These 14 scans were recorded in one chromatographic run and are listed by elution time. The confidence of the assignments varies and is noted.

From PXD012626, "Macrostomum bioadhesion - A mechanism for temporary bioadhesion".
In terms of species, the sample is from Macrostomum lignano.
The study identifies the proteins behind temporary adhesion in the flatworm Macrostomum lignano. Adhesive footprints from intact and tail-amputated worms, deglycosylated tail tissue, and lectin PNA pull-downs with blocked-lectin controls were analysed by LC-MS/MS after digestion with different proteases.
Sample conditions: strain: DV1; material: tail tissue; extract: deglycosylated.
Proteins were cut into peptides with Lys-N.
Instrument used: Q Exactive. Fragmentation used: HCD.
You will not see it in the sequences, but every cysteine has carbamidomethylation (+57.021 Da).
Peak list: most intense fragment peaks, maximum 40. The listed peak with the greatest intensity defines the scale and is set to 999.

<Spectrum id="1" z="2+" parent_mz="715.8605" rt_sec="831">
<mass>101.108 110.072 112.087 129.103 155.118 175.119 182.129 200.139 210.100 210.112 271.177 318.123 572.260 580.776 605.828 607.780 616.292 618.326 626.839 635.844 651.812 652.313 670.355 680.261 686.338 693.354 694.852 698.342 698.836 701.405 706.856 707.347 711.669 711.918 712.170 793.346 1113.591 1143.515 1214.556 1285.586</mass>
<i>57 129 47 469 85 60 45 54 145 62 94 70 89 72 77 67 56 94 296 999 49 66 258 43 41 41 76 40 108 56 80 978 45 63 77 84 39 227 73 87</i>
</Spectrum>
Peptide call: KAAPNRLCNARC, 0.99
Annotated peaks: y5+ = 680.261, y6+ = 793.346, y9++ = 580.776, y10++ = 616.292, y11++ = 651.812, b2+ = 200.139, b3+ = 271.177, b11++ = 626.839, y2-NH3+ = 318.123, y9-NH3+ = 1143.515, y9-NH3++ = 572.260, y10-NH3+ = 1214.556, y10-NH3++ = 607.780, y11-NH3+ = 1285.586, b2-H2O+ = 182.129, b11-NH3++ = 618.326, a1+ = 101.108, p-H2O++ = 706.856, p-NH3++ = 707.347, R-NH3 immonium = 112.087, y11++ isotope = 652.313

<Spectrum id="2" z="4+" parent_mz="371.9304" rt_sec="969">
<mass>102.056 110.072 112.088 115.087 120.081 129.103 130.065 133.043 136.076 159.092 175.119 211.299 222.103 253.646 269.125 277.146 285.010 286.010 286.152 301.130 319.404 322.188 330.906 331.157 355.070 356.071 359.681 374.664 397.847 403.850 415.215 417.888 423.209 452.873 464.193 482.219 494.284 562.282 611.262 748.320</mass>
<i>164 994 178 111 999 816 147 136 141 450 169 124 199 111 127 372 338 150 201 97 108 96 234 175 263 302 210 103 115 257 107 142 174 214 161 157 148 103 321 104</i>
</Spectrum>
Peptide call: KERHWHERCF, 0.90
Annotated peaks: y3+ = 482.219, y4+ = 611.262, y5+ = 748.320, y5++ = 374.664, y9+++ = 452.873, ERH internal = 423.209, E immonium = 102.056, H immonium = 110.072, R-NH3 immonium = 112.088, F immonium = 120.081, C(cam) immonium = 133.043, W immonium = 159.092

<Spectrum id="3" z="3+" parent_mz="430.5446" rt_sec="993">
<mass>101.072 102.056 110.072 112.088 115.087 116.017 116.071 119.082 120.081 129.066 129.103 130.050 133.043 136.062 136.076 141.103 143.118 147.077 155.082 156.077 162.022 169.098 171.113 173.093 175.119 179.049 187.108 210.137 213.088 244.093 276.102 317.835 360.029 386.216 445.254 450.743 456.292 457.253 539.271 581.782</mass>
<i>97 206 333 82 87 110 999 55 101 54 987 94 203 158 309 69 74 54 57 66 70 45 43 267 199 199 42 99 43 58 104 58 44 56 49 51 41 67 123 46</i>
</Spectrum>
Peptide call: KKGIENETCGGP, 0.80; else KKGLENETCGGP, 0.10
These differ only by I and L, which have the same mass.
Annotated peaks (best match): y1+ = 116.071, y2+ = 173.093, b2++ = 129.103, b8++ = 450.743, y2-H2O+ = 155.082, E immonium = 102.056, C(cam) immonium = 133.043

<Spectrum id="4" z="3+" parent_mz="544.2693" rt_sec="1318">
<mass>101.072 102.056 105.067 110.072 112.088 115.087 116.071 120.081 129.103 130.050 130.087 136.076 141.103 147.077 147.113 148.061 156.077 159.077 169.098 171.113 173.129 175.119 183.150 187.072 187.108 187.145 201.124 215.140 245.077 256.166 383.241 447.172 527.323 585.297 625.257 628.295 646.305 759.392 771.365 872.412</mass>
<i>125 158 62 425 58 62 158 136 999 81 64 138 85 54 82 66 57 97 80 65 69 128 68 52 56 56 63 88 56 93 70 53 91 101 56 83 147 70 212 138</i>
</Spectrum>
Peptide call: KVDESSLTGESDHVK, 0.90
Annotated peaks: y1+ = 147.113, y3+ = 383.241, y5+ = 585.297, y7+ = 771.365, y8+ = 872.412, b6+ = 646.305, b7+ = 759.392, y1-H2O+ = 129.103, y1-NH3+ = 130.087, b6-H2O+ = 628.295, E immonium = 102.056, H immonium = 110.072

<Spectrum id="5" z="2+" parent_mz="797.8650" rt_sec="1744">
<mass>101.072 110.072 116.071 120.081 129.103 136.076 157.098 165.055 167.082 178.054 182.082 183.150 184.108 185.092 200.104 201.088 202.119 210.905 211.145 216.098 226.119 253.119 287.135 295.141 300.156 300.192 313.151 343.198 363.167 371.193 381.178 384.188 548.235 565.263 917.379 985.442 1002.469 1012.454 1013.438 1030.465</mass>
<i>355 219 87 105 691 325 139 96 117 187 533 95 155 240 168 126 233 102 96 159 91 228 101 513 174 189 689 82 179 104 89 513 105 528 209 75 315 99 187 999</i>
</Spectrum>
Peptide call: KVDEGCNGGLPSQAY, 0.90
Annotated peaks: y1+ = 182.082, y2+ = 253.119, y3+ = 381.178, y5+ = 565.263, b3+ = 343.198, b9+ = 917.379, b10+ = 1030.465, y3-H2O+ = 363.167, y5-NH3+ = 548.235, b2-NH3+ = 211.145, b10-H2O+ = 1012.454, b10-NH3+ = 1013.438, a10+ = 1002.469, SQA internal = 287.135, PSQ-H2O internal = 295.141, PSQ internal = 313.151, PSQA internal = 384.188, Q immonium = 101.072, Y immonium = 136.076

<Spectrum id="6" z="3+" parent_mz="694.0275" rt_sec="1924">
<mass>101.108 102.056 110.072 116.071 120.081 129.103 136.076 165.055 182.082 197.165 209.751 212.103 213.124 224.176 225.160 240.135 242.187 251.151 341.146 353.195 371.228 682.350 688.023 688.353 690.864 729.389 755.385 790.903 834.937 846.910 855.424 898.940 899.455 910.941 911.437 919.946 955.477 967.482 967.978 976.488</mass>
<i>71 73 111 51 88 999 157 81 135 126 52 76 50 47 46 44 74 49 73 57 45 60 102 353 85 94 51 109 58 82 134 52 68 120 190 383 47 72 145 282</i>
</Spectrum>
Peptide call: KLEEAEAFATREGRRMVS, 0.90
Annotated peaks: y6++ = 353.195, y12++ = 690.864, y13++ = 755.385, y14++ = 790.903, y15++ = 855.424, y16++ = 919.946, y17++ = 976.488, b2+ = 242.187, b3+ = 371.228, b12++ = 688.353, y15-NH3++ = 846.910, y16-H2O++ = 910.941, y16-NH3++ = 911.437, y17-H2O++ = 967.482, y17-NH3++ = 967.978, b2-H2O+ = 224.176, b2-NH3+ = 225.160, a1+ = 101.108, p-H2O+++ = 688.023, E immonium = 102.056, F immonium = 120.081

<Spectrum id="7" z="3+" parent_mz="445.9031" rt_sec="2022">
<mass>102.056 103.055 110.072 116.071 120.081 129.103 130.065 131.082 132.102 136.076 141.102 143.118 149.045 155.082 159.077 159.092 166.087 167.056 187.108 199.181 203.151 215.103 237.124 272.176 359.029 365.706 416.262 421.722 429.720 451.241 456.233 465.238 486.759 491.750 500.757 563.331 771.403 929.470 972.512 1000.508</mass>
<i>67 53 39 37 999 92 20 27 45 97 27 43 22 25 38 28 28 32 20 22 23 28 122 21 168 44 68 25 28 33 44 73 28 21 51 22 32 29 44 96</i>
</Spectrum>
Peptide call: KRDELESAAVFA, 0.90
Annotated peaks: y2+ = 237.124, b6+ = 771.403, b7++ = 429.720, b8+ = 929.470, b8++ = 465.238, b9+ = 1000.508, b9++ = 500.757, b8-H2O++ = 456.233, b9-H2O++ = 491.750, a9+ = 972.512, SA-CO internal = 131.082, SA internal = 159.077, E immonium = 102.056, F immonium = 120.081

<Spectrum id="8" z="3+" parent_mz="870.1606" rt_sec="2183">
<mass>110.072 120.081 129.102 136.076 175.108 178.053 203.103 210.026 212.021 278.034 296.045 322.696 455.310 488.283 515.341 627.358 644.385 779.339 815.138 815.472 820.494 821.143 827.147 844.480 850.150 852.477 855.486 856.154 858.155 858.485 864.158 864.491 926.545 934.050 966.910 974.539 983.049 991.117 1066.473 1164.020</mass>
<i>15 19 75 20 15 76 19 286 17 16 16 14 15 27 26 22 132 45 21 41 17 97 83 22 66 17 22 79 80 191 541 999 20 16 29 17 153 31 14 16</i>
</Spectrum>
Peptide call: KVARTQLELAQVRQDIDRRIAE, 0.60
Annotated peaks: y4+ = 488.283, y5+ = 644.385, y5++ = 322.696, b4+ = 455.310, b8+ = 926.545, b17++ = 983.049, y5-NH3+ = 627.358, b17-NH3++ = 974.539, p-H2O+++ = 864.158, p-NH3+++ = 864.491

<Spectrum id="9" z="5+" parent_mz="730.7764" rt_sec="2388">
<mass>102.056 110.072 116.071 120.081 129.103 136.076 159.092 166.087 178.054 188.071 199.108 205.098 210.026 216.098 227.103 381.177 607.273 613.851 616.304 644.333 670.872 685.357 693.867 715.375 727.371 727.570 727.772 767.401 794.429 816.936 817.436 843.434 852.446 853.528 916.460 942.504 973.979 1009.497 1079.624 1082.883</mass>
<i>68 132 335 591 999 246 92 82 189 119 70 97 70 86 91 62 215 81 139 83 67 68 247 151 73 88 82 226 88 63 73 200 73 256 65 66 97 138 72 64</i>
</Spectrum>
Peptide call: KSSTPDSVREVTVFVADEDKPEKYVQVNRETP, 0.90
Annotated peaks: y1+ = 116.071, y6+ = 715.375, y7+ = 843.434, y8+ = 942.504, y13++ = 794.429, y15++ = 916.460, y16++ = 973.979, y17++ = 1009.497, y28+++ = 1082.883, b12++ = 644.333, b13++ = 693.867, b14++ = 767.401, b15++ = 816.936, b16++ = 852.446, b2-NH3+ = 199.108, b13-NH3++ = 685.357, p-NH3^5 = 727.371, PE internal = 227.103, E immonium = 102.056, F immonium = 120.081, Y immonium = 136.076, p-NH3^5 isotope = 727.570, p-NH3^5 2nd isotope = 727.772, b15++ isotope = 817.436

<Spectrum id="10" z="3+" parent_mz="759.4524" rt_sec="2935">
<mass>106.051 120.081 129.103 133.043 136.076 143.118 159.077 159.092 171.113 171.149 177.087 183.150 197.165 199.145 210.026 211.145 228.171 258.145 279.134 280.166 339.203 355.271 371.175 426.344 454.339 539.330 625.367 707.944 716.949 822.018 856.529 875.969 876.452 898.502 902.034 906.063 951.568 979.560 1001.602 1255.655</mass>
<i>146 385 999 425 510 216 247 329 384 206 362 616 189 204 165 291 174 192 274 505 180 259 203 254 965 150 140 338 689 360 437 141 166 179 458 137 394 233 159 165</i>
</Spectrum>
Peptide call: KIIVPAGTKGLPLGSPLCVVVAS, 0.90
Annotated peaks: y1+ = 106.051, y2+ = 177.087, b3+ = 355.271, b4+ = 454.339, b15++ = 716.949, b17++ = 822.018, b18++ = 902.034, b19++ = 951.568, y2-H2O+ = 159.077, y3-H2O+ = 258.145, b15-H2O++ = 707.944, a4+ = 426.344, PLC internal = 371.175, C(cam) immonium = 133.043

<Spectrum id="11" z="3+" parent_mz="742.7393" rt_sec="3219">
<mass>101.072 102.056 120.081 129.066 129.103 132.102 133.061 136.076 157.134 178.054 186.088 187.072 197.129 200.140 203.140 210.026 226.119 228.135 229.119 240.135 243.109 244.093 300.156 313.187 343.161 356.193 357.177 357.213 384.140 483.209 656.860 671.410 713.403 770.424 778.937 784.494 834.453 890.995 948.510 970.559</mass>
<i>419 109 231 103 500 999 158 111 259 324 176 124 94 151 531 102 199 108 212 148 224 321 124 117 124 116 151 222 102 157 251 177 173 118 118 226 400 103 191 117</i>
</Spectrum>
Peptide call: KEKTALLGELDNLGGQLDQAI, 0.99
Annotated peaks: y1+ = 132.102, y2+ = 203.140, b6+ = 671.410, b7+ = 784.494, b9+ = 970.559, b12++ = 656.860, b13++ = 713.403, b15++ = 770.424, b16++ = 834.453, b17++ = 890.995, b18++ = 948.510, y3-H2O+ = 313.187, b2-H2O+ = 240.135, LGG internal = 228.135, GGQ internal = 243.109, LGE internal = 300.156, LDN internal = 343.161, LGGQ internal = 356.193, QLD internal = 357.177, Q immonium = 101.072, E immonium = 102.056

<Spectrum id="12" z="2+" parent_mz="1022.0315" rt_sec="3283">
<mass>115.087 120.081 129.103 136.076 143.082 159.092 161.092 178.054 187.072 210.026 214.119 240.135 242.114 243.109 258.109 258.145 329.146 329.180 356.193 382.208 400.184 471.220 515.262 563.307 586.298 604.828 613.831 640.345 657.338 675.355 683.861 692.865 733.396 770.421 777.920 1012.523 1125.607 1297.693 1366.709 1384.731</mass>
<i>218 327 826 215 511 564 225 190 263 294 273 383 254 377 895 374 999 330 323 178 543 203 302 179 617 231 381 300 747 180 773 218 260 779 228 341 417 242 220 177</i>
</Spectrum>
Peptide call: KEWAAAINQLTASVAAADAAA, 0.99
Annotated peaks: y2+ = 161.092, b2+ = 258.145, b4+ = 515.262, b5+ = 586.298, b6+ = 657.338, b7+ = 770.421, b9+ = 1012.523, b10+ = 1125.607, b10++ = 563.307, b11++ = 613.831, b12+ = 1297.693, b13+ = 1384.731, b13++ = 692.865, b15++ = 777.920, y2-H2O+ = 143.082, y3-H2O+ = 214.119, y4-H2O+ = 329.146, y5-H2O+ = 400.184, y6-H2O+ = 471.220, b2-H2O+ = 240.135, b11-H2O++ = 604.828, b12-H2O++ = 640.345, b13-H2O+ = 1366.709, b13-H2O++ = 683.861, b14-H2O++ = 733.396, AD internal = 187.072, NQ internal = 243.109, AAD internal = 258.109, ASVA internal = 329.180, INQ internal = 356.193, W immonium = 159.092

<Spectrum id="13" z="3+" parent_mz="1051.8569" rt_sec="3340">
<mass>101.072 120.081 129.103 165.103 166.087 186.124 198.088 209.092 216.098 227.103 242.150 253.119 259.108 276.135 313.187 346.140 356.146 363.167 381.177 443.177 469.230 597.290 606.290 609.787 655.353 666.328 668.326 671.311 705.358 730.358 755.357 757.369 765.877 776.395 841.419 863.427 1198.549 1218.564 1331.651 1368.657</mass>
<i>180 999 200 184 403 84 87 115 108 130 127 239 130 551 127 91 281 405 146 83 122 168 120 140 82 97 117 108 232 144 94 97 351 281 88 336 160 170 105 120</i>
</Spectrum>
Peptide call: KSENFVASPEELQALAAGIGKNNAGEFQSF, 0.90
Annotated peaks: y1+ = 166.087, y2+ = 253.119, y3+ = 381.177, y11+ = 1198.549, y13+ = 1368.657, b5+ = 606.290, b6+ = 705.358, b7+ = 776.395, b8+ = 863.427, b11+ = 1218.564, b11++ = 609.787, b12+ = 1331.651, b12++ = 666.328, b13++ = 730.358, b14++ = 765.877, y3-H2O+ = 363.167, b14-NH3++ = 757.369, GK internal = 186.124, QS-H2O internal = 198.088, PE-H2O internal = 209.092, QS internal = 216.098, PE internal = 227.103, LQ internal = 242.150, FQ internal = 276.135, LQA internal = 313.187, PEE internal = 356.146, SPEE internal = 443.177, PEEL internal = 469.230, PEELQ internal = 597.290, PEELQA internal = 668.326, Q immonium = 101.072, F immonium = 120.081

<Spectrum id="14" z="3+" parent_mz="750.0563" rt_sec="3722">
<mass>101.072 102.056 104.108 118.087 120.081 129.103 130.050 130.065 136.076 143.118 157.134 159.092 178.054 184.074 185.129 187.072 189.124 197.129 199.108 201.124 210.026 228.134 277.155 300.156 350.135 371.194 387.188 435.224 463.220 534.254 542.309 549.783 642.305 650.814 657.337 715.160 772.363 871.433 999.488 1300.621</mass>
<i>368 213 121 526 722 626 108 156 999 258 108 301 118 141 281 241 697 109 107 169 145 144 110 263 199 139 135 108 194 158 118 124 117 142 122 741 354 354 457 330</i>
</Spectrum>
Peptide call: KWNLDDVQVSDIALADYIAV, 0.90
Annotated peaks: y1+ = 118.087, y2+ = 189.124, b4+ = 542.309, b5+ = 657.337, b6+ = 772.363, b7+ = 871.433, b8+ = 999.488, b9++ = 549.783, b11+ = 1300.621, b11++ = 650.814, b11-NH3++ = 642.305, IA-CO internal = 157.134, IA internal = 185.129, AD internal = 187.072, NL internal = 228.134, YI internal = 277.155, DIA internal = 300.156, ADY internal = 350.135, ALAD internal = 371.194, SDIA internal = 387.188, LADY internal = 463.220, Q immonium = 101.072, Y immonium = 136.076, W immonium = 159.092